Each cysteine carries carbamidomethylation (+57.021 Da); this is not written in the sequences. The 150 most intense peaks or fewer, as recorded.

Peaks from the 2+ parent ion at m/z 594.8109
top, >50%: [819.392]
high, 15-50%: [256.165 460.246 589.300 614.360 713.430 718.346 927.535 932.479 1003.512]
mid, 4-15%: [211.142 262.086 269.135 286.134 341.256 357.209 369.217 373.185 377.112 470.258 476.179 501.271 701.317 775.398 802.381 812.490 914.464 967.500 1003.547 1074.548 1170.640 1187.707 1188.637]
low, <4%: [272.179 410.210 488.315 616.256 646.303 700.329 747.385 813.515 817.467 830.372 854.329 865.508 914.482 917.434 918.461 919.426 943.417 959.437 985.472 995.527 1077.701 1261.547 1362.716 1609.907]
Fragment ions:
mz,ion
501.27,y4
614.36,y5 +I
713.43,y6 +V
812.49,y7 +V
927.54,y8 +D
262.09,b2 +TC
377.11,b3 +D
476.18,b4 +V
917.43,b8
Peptide matches:
  TCDVVIQTPR 99%
Calculated mass: 1187.5969 Da
Mass error: +8.7 ppm
Intensity explained: 25%
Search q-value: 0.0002
Organism: Xenopus laevis
Measured neutral mass: 1187.607 Da

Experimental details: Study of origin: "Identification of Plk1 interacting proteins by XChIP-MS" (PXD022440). The biological material was derived from Xenopus laevis. The study asks which chromatin-bound and nuclear proteins interact with Polo-like kinase 1 during unperturbed DNA replication in Xenopus egg extracts. Sperm nuclei replicated in extract for 15 or 60 minutes were cross-linked, their chromatin was sheared, and it was immunoprecipitated with anti-Plk1 or pre-immune control serum before shotgun proteomics. Sample details: material: chromatin immunoprecipitate from sperm nuclei replicated in egg extract; extract: formaldehyde cross-linked chromatin immunoprecipitation, in-gel tryptic digest. The protein sample was treated with trypsin for digestion. Mass spectrometer used: TripleTOF 4600.